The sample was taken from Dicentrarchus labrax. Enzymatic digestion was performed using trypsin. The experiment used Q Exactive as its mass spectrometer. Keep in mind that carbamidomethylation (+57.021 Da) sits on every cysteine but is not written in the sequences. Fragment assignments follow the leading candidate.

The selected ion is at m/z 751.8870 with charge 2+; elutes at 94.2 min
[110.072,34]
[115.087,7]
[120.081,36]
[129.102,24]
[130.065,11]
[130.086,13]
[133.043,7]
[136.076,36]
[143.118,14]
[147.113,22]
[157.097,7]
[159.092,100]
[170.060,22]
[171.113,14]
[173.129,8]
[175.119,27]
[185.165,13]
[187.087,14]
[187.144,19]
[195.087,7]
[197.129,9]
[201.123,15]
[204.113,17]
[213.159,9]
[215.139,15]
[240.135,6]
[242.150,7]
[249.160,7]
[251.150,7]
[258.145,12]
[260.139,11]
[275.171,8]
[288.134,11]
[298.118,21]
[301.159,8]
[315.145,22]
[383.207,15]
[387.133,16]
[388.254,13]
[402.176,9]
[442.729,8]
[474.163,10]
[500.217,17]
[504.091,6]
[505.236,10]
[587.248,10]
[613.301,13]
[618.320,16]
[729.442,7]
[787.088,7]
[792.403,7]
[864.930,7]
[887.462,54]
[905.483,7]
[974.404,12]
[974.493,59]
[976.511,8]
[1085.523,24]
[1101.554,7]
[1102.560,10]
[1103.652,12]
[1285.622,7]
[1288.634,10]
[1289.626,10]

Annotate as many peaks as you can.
{"129.102": "y1-18", "130.086": "y1-17", "133.043": "imm C(cam)", "147.113": "y1", "159.092": "imm W", "187.144": "a2", "197.129": "b2-18", "215.139": "b2", "258.145": "y2-17", "275.171": "y2", "383.207": "b3-18", "387.133": "int. PCE", "388.254": "y3", "402.176": "int. WQS", "474.163": "int. SPCE", "500.217": "int. PCEI", "613.301": "int. PCEIL", "887.462": "y7", "974.493": "y8", "1085.523": "y9-17", "1102.560": "y9", "1288.634": "y10", "1289.626": "y10 M+1"}

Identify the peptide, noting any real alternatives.
ITWQSPCEILQK (99%)

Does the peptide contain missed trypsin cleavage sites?
None.

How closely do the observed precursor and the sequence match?
Using the theoretical m/z of 751.8872, one obtains an error of -0.3 ppm.